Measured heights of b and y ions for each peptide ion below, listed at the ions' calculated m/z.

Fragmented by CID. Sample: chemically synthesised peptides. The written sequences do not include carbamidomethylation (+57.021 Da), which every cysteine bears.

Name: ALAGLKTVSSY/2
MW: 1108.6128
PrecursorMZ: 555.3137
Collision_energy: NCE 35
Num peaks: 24
182.081 695 y1
185.128 219 b2
256.166 134 b3
269.113 353 y2
313.187 97 b4
328.211 37 b7(2+)
356.145 463 y3
377.745 24 b8(2+)
399.224 97 y7(2+)
421.261 24 b9(2+)
426.271 524 b5
427.735 341 y8(2+)
455.214 183 y4
463.253 280 y9(2+)
464.777 999 b10(2+)
519.795 134 y10(2+)
655.414 122 b7
684.356 487 y6
754.482 695 b8
797.440 134 y7
841.514 463 b9
854.462 402 y8
925.499 682 y9
928.546 865 b10

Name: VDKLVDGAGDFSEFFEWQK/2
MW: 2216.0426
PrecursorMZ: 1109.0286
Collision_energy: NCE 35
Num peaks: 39
343.198 10 b3
456.282 100 b4
461.251 60 y3
555.350 80 b5
590.293 50 y4
670.377 340 b6
681.804 30 y10(2+)
710.314 10 y11(2+)
727.398 20 b7
737.362 70 y5
745.833 30 y12(2+)
798.436 80 b8
814.386 10 b15(2+)
855.457 50 b9
878.907 30 b16(2+)
881.391 20 y15(2+)
884.430 130 y6
970.484 180 b10
971.947 20 b17(2+)
1001.981 280 y17(2+)
1013.473 60 y7
1035.976 60 b18(2+)
1059.494 60 y18(2+)
1100.505 70 y8
1117.552 40 b11
1204.584 30 b12
1247.573 310 y9
1333.627 90 b13
1362.600 150 y10
1419.622 320 y11
1480.695 50 b14
1490.659 70 y12
1547.680 999 y13
1627.764 60 b15
1662.707 320 y14
1756.807 120 b16
1761.776 160 y15
1874.859 60 y16
1942.886 40 b17

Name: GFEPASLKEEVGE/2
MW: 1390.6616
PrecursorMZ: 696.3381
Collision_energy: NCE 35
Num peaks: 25
205.082 100 y2
304.150 50 y3
334.140 100 b3
433.193 30 y4
480.245 20 b9(2+)
481.245 10 y9(2+)
502.230 60 b5
529.772 969 y10(2+)
544.767 30 b10(2+)
562.235 40 y5
589.262 70 b6
594.293 330 y11(2+)
622.812 210 b12(2+)
667.827 50 y12(2+)
690.330 30 y6
702.346 40 b7
803.415 140 y7
830.441 20 b8
890.447 180 y8
959.483 40 b9
961.484 60 y9
1058.536 999 y10
1088.526 130 b10
1187.579 300 y11
1244.616 60 b12

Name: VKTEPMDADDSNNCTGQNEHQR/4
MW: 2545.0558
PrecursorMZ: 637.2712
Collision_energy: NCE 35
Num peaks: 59
228.171 100 b2
229.634 10 b4(2+)
278.160 10 b5(2+)
303.178 40 y2
329.218 30 b3
342.165 30 y5(2+)
343.681 140 b6(2+)
377.165 30 y9(3+)
401.194 180 b7(2+)
406.194 20 y6(2+)
415.179 110 y10(3+)
434.705 90 y7(2+)
436.713 190 b8(2+)
440.236 130 y3
453.194 130 y11(3+)
458.261 240 b4
482.204 120 y12(3+)
485.228 430 y8(2+)
494.226 260 b9(2+)
520.547 170 y13(3+)
551.740 310 b10(2+)
555.314 60 b5
558.889 180 y14(3+)
565.244 410 y9(2+)
569.279 20 y4
582.568 310 y15(3+)
595.256 260 b11(2+)
620.910 160 y16(3+)
622.265 460 y10(2+)
652.277 60 b12(2+)
664.590 40 y17(3+)
679.287 559 y11(2+)
683.322 20 y5
686.354 170 b6
696.941 999 y18(3+)
709.299 110 b13(2+)
722.803 689 y12(2+)
739.956 10 y19(3+)
773.638 120 y20(3+)
780.316 769 y13(2+)
789.314 80 b14(2+)
791.322 10 b21(3+)
801.381 260 b7
811.381 40 y6
816.336 100 y21(3+)
837.830 939 y14(2+)
839.838 30 b15(2+)
868.402 30 y7
872.418 130 b8
873.348 440 y15(2+)
930.862 460 y16(2+)
969.450 20 y8
987.445 90 b9
989.399 30 b18(2+)
996.382 20 y17(2+)
1044.908 30 y18(2+)
1102.472 50 b10
1189.504 20 b11
1303.547 10 b12

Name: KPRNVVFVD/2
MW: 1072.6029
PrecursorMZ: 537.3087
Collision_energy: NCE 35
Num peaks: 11
233.113 40 y2
347.722 60 b6(2+)
380.182 30 y3
421.256 340 b7(2+)
424.735 10 y7(2+)
470.790 999 b8(2+)
595.367 40 b5
694.436 190 b6
841.504 130 b7
848.462 20 y7
945.515 30 y8

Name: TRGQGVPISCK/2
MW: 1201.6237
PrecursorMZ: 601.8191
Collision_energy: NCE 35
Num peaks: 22
258.156 110 b2
307.143 330 y2
315.178 70 b3
348.693 110 b7(2+)
394.175 929 y3
405.235 20 b8(2+)
443.236 90 b4
444.734 20 y8(2+)
448.751 60 b9(2+)
473.245 20 y9(2+)
500.258 230 b5
507.260 120 y4
528.766 110 b10(2+)
551.295 120 y10(2+)
604.312 20 y5
696.379 60 b7
703.381 40 y6
760.402 100 y7
809.463 999 b8
896.495 480 b9
945.482 180 y9
1056.526 260 b10

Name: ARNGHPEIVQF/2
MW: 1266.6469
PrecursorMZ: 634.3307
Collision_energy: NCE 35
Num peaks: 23
228.146 42 b2
268.638 11 b5(2+)
294.145 63 y2
317.164 21 b6(2+)
342.188 11 b3
381.686 53 b7(2+)
393.213 42 y3
435.229 21 y7(2+)
438.228 147 b8(2+)
463.740 21 y8(2+)
487.762 536 b9(2+)
506.297 63 y4
520.762 53 y9(2+)
536.269 347 b5
551.791 999 b10(2+)
598.812 74 y10(2+)
732.393 179 y6
762.364 84 b7
869.452 21 y7
875.448 137 b8
974.517 263 b9
1040.516 21 y9
1102.575 63 b10

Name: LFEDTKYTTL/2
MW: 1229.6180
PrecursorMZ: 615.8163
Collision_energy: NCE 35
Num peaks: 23
233.150 446 y2
261.160 338 b2
334.197 27 y3
367.690 13 b6(2+)
390.202 122 b3
421.219 27 y7(2+)
449.221 67 b7(2+)
485.740 270 y8(2+)
497.261 81 y4
499.745 54 b8(2+)
505.229 108 b4
550.269 716 b9(2+)
559.274 216 y9(2+)
606.277 567 b5
625.356 135 y5
726.403 203 y6
734.372 122 b6
841.430 419 y7
897.435 54 b7
970.473 999 y8
998.483 257 b8
1099.531 95 b9
1117.541 67 y9

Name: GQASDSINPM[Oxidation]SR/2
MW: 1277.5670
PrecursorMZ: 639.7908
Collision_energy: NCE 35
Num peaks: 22
186.087 40 b2
257.124 100 b3
262.151 40 y2
344.156 40 b4
409.186 20 y3
459.183 100 b5
506.239 999 y4
511.732 40 y9(2+)
546.215 70 b6
547.251 170 y10(2+)
611.280 20 y11(2+)
620.282 949 y5
659.299 270 b7
733.366 230 y6
773.342 360 b8
820.398 320 y7
870.395 10 b9
935.425 230 y8
1017.431 30 b10
1022.457 300 y9
1093.494 260 y10
1104.463 30 b11

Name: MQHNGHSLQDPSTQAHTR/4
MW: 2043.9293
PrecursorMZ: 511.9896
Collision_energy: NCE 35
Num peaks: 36
242.635 59 y4(2+)
260.106 103 b2
276.167 44 y2
353.148 88 b6(2+)
357.188 73 y6(2+)
383.502 29 b10(3+)
397.165 118 b3
400.704 44 y7(2+)
413.226 88 y3
415.853 29 b11(3+)
447.557 176 y12(3+)
449.230 999 y8(2+)
453.206 118 b8(2+)
478.546 15 b13(3+)
484.263 132 y4
493.243 29 y13(3+)
506.744 220 y9(2+)
544.911 59 b15(3+)
550.264 103 y15(3+)
570.773 88 y10(2+)
574.749 646 b10(2+)
590.597 309 b16(3+)
595.951 970 y16(3+)
612.321 132 y5
624.280 44 b17(3+)
627.315 73 y11(2+)
638.637 29 y17(3+)
666.791 73 b12(2+)
670.831 162 y12(2+)
705.289 29 b6
713.369 29 y6
717.315 15 b13(2+)
781.344 29 b14(2+)
800.401 15 y7
816.863 15 b15(2+)
897.454 59 y8

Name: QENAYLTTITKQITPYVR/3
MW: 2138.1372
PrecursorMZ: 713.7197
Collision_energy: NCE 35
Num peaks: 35
258.108 50 b2
267.655 90 y4(2+)
274.187 30 y2
318.179 30 y5(2+)
372.151 20 b3
374.721 30 y6(2+)
437.251 20 y3
438.751 80 y7(2+)
443.188 60 b4
502.798 190 y8(2+)
534.303 629 y4
553.322 250 y9(2+)
606.252 50 b5
609.864 100 y10(2+)
632.333 160 b11(2+)
635.351 999 y5
660.388 180 y11(2+)
696.362 410 b12(2+)
719.336 20 b6
748.435 430 y6
752.904 60 b13(2+)
767.454 829 y13(2+)
803.428 180 b14(2+)
820.384 40 b7
848.985 819 y14(2+)
876.494 629 y7
884.504 240 y15(2+)
921.431 50 b8
933.486 20 b16(2+)
941.525 799 y16(2+)
1004.589 120 y8
1006.047 100 y17(2+)
1034.515 10 b9
1105.636 90 y9
1135.563 20 b10

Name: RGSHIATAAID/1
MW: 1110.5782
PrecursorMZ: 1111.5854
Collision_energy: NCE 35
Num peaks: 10
438.221 30 b4
551.305 30 b5
622.342 30 b6
723.390 50 b7
794.427 70 b8
811.431 20 y8
865.464 240 b9
898.463 70 y9
955.484 60 y10
978.548 999 b10

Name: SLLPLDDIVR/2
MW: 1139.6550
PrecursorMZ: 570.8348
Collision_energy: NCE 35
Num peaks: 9
201.123 170 b2
314.207 270 b3
414.235 470 y7(2+)
470.777 460 y8(2+)
502.298 10 y4
617.325 20 y5
730.409 20 y6
827.462 999 y7
940.546 100 y8

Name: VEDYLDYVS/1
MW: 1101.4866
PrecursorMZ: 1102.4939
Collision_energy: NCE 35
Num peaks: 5
507.209 20 b4
620.293 30 b5
735.320 60 b6
898.383 360 b7
997.451 999 b8